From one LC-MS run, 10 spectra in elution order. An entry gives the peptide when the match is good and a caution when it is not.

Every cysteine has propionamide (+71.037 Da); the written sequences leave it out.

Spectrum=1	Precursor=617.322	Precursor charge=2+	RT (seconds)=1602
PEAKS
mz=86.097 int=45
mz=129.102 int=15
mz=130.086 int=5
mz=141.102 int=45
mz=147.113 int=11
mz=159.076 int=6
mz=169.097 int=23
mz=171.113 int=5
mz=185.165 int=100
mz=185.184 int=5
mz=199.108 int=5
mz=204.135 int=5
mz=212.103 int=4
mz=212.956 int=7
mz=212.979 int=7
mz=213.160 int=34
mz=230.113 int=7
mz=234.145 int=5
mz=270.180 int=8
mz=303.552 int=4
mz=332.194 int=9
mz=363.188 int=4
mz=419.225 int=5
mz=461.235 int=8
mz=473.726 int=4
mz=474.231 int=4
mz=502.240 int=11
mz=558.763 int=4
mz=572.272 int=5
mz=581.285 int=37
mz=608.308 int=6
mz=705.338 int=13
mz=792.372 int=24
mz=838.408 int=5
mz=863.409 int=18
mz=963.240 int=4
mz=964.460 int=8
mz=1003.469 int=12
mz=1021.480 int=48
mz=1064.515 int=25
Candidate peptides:
1. VLGTASTE[Methyl]EGQK | 0.85
PTMs: methylation on E8
Formula: C51H88N14O21
Protein's organism: Bos taurus
Order not shown by the fragments: V1-L2, T7-E8, G10-Q11
Interpreted peaks: imm(L/I) = 86.097; y(1)-H2O = 129.102; y(1)-NH3 = 130.086; y(1) = 147.113; internal GT = 159.076; internal LG = 171.113; a(2) = 185.165; internal GTA-H2O = 212.103; b(2) = 213.160; internal GTA = 230.113; b(3) = 270.180; y(3) = 332.194; y(4) = 461.235; y(9)-H2O^2 = 473.726; y(9)-H2O^2+i = 474.231; y(10)-H2O^2 = 502.240; p-H2O^2 = 608.308; y(6) = 705.338; y(7) = 792.372; y(8) = 863.409; y(9) = 964.460; y(10)-H2O = 1003.469; y(10) = 1021.480

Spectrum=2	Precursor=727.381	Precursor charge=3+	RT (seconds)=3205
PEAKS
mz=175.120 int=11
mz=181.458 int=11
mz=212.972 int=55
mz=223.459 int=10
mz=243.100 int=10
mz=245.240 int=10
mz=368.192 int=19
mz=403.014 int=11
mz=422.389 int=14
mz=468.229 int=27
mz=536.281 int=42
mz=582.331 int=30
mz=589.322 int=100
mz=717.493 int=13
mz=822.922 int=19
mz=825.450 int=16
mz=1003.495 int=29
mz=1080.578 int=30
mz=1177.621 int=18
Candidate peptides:
1. PAPAAQPPAMAPPSAVGSPAAAPR | 0.90
PTMs: none
Formula: C96H154N28O28S
Order not shown by the fragments: P1-Q6, P7-A11, P13-A15, V16-S18, P19-P23
Interpreted peaks: y(1) = 175.120; internal PAAQ = 368.192; b(6) = 536.281; y(6) = 582.331; y(13)^2 = 589.322; y(18)^2 = 822.922; y(9) = 825.450; b(11) = 1003.495; y(12) = 1080.578; y(13) = 1177.621

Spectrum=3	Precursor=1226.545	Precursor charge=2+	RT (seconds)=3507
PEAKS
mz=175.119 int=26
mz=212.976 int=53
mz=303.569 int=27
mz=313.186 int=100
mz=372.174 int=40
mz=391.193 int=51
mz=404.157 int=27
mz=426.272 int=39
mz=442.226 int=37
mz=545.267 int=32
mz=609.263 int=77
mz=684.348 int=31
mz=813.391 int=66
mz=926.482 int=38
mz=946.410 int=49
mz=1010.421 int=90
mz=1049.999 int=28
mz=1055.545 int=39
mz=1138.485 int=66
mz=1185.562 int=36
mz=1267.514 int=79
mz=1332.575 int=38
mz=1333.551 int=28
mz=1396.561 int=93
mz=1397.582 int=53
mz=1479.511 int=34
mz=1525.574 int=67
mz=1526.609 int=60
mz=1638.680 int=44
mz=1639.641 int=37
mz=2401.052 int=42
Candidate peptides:
1. IAQLEEELEEEQGNTEAM[Oxidation]SER as its M+1 isotope | 0.99
PTMs: oxidation on M18
Formula: C98H159N27O44S
Protein's organism: Bos taurus
Order not shown by the fragments: I1-Q3, G13-E16, A17-M18, S19-E20
Interpreted peaks: y(1) = 175.119; b(3) = 313.186; internal LEE = 372.174; y(3) = 391.193; b(4) = 426.272; internal AQLE = 442.226; y(5)-CH4SO = 545.267; y(5) = 609.263; b(6) = 684.348; b(7) = 813.391; b(8) = 926.482; y(9) = 1010.421; b(9) = 1055.545; y(10) = 1138.485; y(11) = 1267.514; y(12) = 1396.561; y(14) = 1638.680

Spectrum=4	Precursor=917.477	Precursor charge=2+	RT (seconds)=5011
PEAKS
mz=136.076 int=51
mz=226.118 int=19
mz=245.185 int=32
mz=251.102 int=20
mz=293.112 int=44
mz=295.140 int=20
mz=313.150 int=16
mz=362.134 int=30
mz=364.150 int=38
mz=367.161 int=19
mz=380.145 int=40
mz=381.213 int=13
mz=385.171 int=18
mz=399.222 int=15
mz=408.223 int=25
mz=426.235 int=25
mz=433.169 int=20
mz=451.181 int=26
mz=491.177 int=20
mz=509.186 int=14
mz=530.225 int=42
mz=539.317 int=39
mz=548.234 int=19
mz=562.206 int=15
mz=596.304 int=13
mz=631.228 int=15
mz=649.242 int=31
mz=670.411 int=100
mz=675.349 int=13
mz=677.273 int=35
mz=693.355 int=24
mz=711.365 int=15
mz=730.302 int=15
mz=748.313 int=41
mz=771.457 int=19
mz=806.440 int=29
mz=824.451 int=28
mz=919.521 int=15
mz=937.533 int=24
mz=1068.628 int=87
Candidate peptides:
1. ESYEASVPISTPAGSLLL | 0.90
PTMs: none
Formula: C82H132N18O29
Protein's organism: Bos taurus
Cleavage: one end was not made by the enzyme
Order not shown by the fragments: E1-Y3, A5-V7, P8-S10, P12-L16
Interpreted peaks: imm(Y) = 136.076; internal PAG = 226.118; y(2) = 245.185; internal SY = 251.102; internal YE = 293.112; internal PAGS = 313.150; b(3)-H2O = 362.134; internal YEA = 364.150; b(3) = 380.145; internal PIST = 399.222; internal PAGSL = 426.235; internal SYEA = 451.181; b(4)-H2O = 491.177; b(4) = 509.186; internal PAGSLL = 539.317; b(6)-H2O = 649.242; y(7) = 670.411; b(7)-H2O = 748.313; y(8) = 771.457; y(11) = 1068.628

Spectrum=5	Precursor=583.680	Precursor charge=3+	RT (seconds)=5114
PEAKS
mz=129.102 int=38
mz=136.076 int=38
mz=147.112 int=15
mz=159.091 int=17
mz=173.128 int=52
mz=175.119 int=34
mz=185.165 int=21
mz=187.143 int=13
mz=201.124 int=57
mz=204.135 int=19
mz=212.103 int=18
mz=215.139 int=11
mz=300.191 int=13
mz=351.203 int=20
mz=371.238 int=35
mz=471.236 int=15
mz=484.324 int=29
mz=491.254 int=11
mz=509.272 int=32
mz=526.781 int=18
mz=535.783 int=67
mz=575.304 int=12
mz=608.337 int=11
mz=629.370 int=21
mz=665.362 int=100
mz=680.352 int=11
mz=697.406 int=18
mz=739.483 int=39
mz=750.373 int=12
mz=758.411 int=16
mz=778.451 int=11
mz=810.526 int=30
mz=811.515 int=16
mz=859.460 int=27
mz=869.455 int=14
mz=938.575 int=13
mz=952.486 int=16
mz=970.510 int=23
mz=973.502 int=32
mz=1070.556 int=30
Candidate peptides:
1. SLVWGPGLQAGVVLPVR as its M+1 isotope | 0.99
PTMs: none
Formula: C82H134N22O20
Protein's organism: Bos taurus
Order not shown by the fragments: S1-L2, W4-L8, G11-V13, P15-V16
Interpreted peaks: imm(W) = 159.091; a(2) = 173.128; y(1) = 175.119; b(2) = 201.124; internal GPG = 212.103; b(3) = 300.191; y(3) = 371.238; y(4) = 484.324; y(7) = 739.483; y(8) = 810.526; y(9) = 938.575

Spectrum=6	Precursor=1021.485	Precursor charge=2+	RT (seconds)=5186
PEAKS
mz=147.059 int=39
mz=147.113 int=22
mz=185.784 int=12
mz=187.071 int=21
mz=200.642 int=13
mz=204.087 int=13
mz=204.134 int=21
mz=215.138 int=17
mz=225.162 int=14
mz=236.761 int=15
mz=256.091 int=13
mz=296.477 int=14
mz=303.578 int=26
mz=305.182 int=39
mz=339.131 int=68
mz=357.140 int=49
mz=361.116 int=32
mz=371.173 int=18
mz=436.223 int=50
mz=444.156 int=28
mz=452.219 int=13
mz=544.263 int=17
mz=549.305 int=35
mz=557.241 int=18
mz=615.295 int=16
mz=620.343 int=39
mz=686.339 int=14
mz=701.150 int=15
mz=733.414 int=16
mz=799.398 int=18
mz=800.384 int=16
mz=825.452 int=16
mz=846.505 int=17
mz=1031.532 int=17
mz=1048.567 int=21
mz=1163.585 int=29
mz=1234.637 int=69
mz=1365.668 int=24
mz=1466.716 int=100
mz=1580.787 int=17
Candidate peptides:
1. ADCTITMADSDLLALMTGK as its M+1 isotope | 0.99
PTMs: only the fixed ones
Formula: C84H145N21O31S3
Protein's organism: Bos taurus
Order not shown by the fragments: A1-D2, T4-I5, S10-D11
Interpreted peaks: y(1) = 147.113; b(2) = 187.071; y(2) = 204.134; internal TI = 215.138; y(3) = 305.182; b(3) = 361.116; y(4) = 436.223; b(4)-H2O = 444.156; y(5) = 549.305; b(5)-H2O = 557.241; y(6) = 620.343; y(7) = 733.414; y(8) = 846.505; y(10)-NH3 = 1031.532; y(10) = 1048.567; y(11) = 1163.585; y(12) = 1234.637; y(13) = 1365.668; y(14) = 1466.716

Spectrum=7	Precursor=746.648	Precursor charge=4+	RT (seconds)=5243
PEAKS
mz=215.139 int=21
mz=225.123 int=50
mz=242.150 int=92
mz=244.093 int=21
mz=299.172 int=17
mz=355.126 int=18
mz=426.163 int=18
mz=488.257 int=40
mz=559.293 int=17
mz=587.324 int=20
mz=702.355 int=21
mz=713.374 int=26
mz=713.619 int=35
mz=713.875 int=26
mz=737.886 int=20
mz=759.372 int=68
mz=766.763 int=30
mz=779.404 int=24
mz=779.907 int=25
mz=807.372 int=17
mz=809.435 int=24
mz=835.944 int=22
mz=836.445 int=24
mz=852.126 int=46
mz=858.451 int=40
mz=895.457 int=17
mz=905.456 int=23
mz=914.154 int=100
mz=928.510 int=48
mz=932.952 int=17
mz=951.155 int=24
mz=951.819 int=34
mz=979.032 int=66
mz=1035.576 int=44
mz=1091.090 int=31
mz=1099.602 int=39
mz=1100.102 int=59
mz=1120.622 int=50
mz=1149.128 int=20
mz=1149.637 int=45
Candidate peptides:
1. LQGEGAEVQLTGKIWEEANLRAQELAK as its M+2 isotope | 0.90
PTMs: none
Formula: C130H213N37O43
Protein's organism: Bos taurus
Order not shown by the fragments: L1-Q2, G5-A6, G12-K13, W15-K27
Interpreted peaks: internal LT = 215.139; b(2)-NH3 = 225.123; b(2) = 242.150; internal GEG = 244.093; b(3) = 299.172; y(13)^2 = 779.404; y(13)^2+i = 779.907; y(21)^3 = 809.435; y(14)^2 = 835.944; y(14)^2+i = 836.445; y(23)^3 = 852.126; y(25)^3 = 914.154; y(16)^2 = 928.510; y(17)^2 = 979.032; y(18)^2 = 1035.576; y(19)-NH3^2 = 1091.090; y(19)^2 = 1099.602; y(19)^2+i = 1100.102; y(20)^2 = 1149.128; y(20)^2+i = 1149.637

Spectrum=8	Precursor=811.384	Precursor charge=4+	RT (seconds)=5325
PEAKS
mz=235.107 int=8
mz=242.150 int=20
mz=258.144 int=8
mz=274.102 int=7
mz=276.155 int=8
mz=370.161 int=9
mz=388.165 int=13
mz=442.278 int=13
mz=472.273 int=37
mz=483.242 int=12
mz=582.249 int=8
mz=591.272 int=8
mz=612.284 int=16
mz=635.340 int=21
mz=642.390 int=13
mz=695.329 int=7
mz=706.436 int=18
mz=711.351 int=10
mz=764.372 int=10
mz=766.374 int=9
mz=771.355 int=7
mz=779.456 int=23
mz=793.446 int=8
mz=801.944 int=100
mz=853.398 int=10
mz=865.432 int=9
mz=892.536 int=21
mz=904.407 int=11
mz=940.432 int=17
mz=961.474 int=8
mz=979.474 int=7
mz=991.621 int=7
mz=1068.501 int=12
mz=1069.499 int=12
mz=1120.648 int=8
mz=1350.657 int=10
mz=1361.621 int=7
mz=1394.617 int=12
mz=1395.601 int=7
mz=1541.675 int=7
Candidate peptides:
1. AYAGDIANQLASDAVQIFGGN[Ammonia-loss]GFNTEYPVEK | 0.35
Interpreted peaks: b(2) = 235.107; y(2)-H2O = 258.144; internal ASD = 274.102; y(2) = 276.155; y(4) = 472.273; b(6) = 591.272; y(5) = 635.340; y(6) = 764.372; y(14)^2 = 771.355; y(7) = 865.432; b(9) = 904.407; y(8)-H2O = 961.474; y(8) = 979.474; y(20)-NH3^2 = 1069.499; b(14) = 1361.621; y(13) = 1394.617; y(14) = 1541.675

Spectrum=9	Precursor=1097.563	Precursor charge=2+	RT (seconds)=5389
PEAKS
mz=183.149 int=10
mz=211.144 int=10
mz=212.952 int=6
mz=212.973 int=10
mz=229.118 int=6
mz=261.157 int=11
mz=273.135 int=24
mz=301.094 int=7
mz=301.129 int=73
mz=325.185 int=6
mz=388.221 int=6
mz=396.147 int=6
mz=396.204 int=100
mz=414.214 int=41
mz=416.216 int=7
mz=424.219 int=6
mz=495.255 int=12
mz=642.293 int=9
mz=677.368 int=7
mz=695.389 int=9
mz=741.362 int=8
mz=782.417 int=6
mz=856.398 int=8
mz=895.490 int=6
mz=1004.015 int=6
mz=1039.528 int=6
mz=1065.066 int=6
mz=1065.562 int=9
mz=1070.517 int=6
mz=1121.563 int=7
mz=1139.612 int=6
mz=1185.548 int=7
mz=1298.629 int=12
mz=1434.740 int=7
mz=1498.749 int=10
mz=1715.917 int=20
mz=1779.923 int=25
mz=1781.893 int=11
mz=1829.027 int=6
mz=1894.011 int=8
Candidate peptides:
1. HYLPLASILDTLDVM[Oxidation]AYNK as its M+1 isotope | 0.99
PTMs: oxidation on M15
Formula: C100H157N23O30S
Protein's organism: Bos taurus
Order not shown by the fragments: H1-Y2, P4-A6, T11-D13, N18-K19
Interpreted peaks: internal LP-CO = 183.149; internal LP = 211.144; internal LD = 229.118; y(2) = 261.157; a(2) = 273.135; b(2) = 301.129; b(3)-H2O = 396.204; b(3) = 414.214; y(3) = 424.219; y(4) = 495.255; y(5) = 642.293; b(6) = 695.389; y(6) = 741.362; b(7) = 782.417; p-CH4SO^2 = 1065.066; p-CH4SO^2+i = 1065.562; y(9) = 1070.517; y(10) = 1185.548; y(11) = 1298.629; y(13) = 1498.749; y(16)-CH4SO = 1715.917; y(16) = 1779.923

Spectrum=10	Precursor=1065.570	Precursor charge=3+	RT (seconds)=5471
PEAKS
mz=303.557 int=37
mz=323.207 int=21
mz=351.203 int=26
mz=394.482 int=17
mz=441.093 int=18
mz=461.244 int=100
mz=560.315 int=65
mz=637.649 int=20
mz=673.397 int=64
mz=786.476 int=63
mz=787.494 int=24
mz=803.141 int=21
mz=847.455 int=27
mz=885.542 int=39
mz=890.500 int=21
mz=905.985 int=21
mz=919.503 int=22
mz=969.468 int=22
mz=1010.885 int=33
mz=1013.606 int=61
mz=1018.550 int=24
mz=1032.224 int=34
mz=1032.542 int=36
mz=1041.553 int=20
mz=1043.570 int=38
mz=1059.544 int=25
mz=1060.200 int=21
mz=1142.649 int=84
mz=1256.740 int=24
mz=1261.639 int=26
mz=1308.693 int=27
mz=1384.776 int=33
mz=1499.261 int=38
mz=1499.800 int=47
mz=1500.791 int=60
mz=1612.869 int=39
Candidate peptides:
1. VPGPVQQALQSAEM[Oxidation]KLDEIEQVILVGGATR as its M+2 isotope | 0.85
PTMs: oxidation on M14
Formula: C138H234N38O46S
Protein's organism: Bos taurus
Order not shown by the fragments: V1-P4, V5-L9, S11-K15, G26-R30
Interpreted peaks: a(4) = 323.207; b(4) = 351.203; y(5) = 461.244; y(6) = 560.315; y(7) = 673.397; y(8) = 786.476; b(16)^2 = 847.455; y(9) = 885.542; b(9) = 890.500; b(18)^2 = 969.468; y(10) = 1013.606; b(10) = 1018.550; p-CH4SO^3 = 1043.570; y(11) = 1142.649; b(24)-NH3^2 = 1308.693; y(13) = 1384.776; y(14) = 1499.800; b(29)-H2O^2 = 1500.791; y(15) = 1612.869

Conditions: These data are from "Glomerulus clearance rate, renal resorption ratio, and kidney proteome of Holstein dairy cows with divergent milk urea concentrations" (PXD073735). Source species: Bos taurus. Recorded for this sample: strain: German Holstein; material: kidney cortex and medulla; medium: total mixed ration, 15% crude protein. Digest: trypsin. The experiment used Q Exactive HF as its mass spectrometer.